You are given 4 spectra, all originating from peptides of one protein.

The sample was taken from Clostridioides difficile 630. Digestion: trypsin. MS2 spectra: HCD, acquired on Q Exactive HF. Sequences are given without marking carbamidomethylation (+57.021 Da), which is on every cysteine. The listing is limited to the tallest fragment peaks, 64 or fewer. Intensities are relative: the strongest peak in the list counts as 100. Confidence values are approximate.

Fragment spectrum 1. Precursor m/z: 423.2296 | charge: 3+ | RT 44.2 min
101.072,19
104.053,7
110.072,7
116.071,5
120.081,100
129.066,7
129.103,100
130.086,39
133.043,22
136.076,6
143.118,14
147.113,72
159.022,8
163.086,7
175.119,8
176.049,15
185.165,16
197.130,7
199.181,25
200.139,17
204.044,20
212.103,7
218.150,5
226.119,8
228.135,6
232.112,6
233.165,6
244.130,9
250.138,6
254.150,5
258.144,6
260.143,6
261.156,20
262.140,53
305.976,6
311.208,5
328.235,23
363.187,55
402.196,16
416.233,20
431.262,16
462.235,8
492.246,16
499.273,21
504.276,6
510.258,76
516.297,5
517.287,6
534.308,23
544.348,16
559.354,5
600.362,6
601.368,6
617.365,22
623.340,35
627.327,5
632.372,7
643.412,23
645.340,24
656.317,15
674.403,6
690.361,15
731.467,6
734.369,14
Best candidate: KVGMTQIFTDK
Estimated probability: 99%
Competing matches: nothing close
Annotated peaks:
- imm Q, 101.072
- imm M, 104.053
- imm F, 120.081
- y1-H2O, 129.103
- y1-NH3, 130.086
- y1, 147.113
- y2-H2O, 244.130
- b5-H2O 2+, 250.138
- y2, 262.140
- y3, 363.187
- b4, 416.233
- y8 2+, 492.246
- b5-H2O, 499.273
- y4, 510.258
- y5, 623.340
- b6-H2O, 627.327
- b6, 645.340
- y6-NH3, 734.369

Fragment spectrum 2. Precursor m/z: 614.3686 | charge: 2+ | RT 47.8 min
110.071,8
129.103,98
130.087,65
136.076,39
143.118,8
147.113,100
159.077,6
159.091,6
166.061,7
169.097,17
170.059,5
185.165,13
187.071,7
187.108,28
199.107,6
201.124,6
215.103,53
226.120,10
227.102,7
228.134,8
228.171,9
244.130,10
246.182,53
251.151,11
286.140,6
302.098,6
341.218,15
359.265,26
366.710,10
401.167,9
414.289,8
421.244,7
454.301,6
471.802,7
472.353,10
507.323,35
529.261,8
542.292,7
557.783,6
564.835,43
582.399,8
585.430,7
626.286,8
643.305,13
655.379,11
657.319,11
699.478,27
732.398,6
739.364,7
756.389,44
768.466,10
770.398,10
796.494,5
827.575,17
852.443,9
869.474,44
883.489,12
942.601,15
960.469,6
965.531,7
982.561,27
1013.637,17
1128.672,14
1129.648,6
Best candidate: VDADKNLILVK
Estimated probability: 99%
Competing matches: nothing close
Annotated peaks:
- y1-H2O, 129.103
- y1-NH3, 130.087
- y1, 147.113
- int. DA-CO, 159.077
- int. DA, 187.071
- a2, 187.108
- b2, 215.103
- int. NL, 228.134
- y2-H2O, 228.171
- int. DK, 244.130
- y2, 246.182
- b3, 286.140
- int. DAD, 302.098
- int. NLI, 341.218
- y3, 359.265
- b4, 401.167
- y7 2+, 414.289
- int. NLIL, 454.301
- y8 2+, 471.802
- y4, 472.353
- y9 2+, 507.323
- b5, 529.261
- y10 2+, 564.835
- y5, 585.430
- b6, 643.305
- y6, 699.478
- b7-NH3, 739.364
- b7, 756.389
- y7, 827.575
- b8-NH3, 852.443
- b8, 869.474
- y8, 942.601
- b9-NH3, 965.531
- b9, 982.561
- y9, 1013.637
- y10, 1128.672

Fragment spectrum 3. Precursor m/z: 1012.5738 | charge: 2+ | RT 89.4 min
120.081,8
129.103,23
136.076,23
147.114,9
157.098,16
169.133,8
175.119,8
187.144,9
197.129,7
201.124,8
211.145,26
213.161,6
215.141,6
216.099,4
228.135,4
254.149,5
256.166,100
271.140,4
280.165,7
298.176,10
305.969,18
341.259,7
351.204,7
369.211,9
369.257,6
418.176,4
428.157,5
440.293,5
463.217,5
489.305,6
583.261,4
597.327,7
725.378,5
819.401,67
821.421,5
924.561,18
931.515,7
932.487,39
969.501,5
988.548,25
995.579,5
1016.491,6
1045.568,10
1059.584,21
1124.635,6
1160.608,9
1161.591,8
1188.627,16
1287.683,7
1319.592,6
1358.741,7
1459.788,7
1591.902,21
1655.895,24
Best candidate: GVVIPVTAVEAGPM(ox)VVTQIK
Estimated probability: 99%
Competing matches: nothing close
Annotated peaks:
- a2, 129.103
- y1, 147.114
- b2, 157.098
- b3, 256.166
- int. PVT-H2O, 280.165
- int. PVT, 298.176
- int. PVTA, 369.211
- b4, 369.257
- y4, 489.305
- int. PVTAVE, 597.327
- y8, 931.515
- y9, 988.548
- y10, 1059.584
- y11-CH4SO, 1124.635
- y11, 1188.627
- y12, 1287.683
- y13, 1358.741
- y14, 1459.788
- y16-CH4SO, 1591.902
- y16, 1655.895

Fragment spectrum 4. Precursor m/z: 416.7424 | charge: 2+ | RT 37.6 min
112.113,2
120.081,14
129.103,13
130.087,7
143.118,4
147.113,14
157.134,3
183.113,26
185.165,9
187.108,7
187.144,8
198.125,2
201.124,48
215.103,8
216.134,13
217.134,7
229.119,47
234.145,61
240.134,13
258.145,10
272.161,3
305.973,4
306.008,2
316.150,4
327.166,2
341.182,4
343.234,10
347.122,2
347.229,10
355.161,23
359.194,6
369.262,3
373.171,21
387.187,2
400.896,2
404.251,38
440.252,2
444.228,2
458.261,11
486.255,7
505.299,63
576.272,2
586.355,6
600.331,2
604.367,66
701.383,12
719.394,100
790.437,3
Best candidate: IDVTGISK
Estimated probability: 99%
Competing matches: nothing close
Annotated peaks:
- y1-H2O, 129.103
- y1-NH3, 130.087
- y1, 147.113
- int. DV-CO, 187.108
- a2, 201.124
- int. DV, 215.103
- y2-H2O, 216.134
- b2, 229.119
- y2, 234.145
- int. VTG-H2O, 240.134
- int. VTG, 258.145
- int. TGI, 272.161
- int. DVT, 316.150
- y3, 347.229
- int. TGIS, 359.194
- int. DVTG, 373.171
- y4, 404.251
- a5, 458.261
- b5, 486.255
- y5, 505.299
- y6-H2O, 586.355
- y6, 604.367
- y7-H2O, 701.383
- y7, 719.394

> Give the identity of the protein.
Large ribosomal subunit protein uL3 (rplC, Q18CG0).

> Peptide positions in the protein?
KVGMTQIFTDK (8-18), GVVIPVTAVEAGPMVVTQIK (19-38), IDVTGISK (106-113), VDADKNLILVK (178-188).

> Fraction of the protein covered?
Coverage = 50/209 residues = 24%.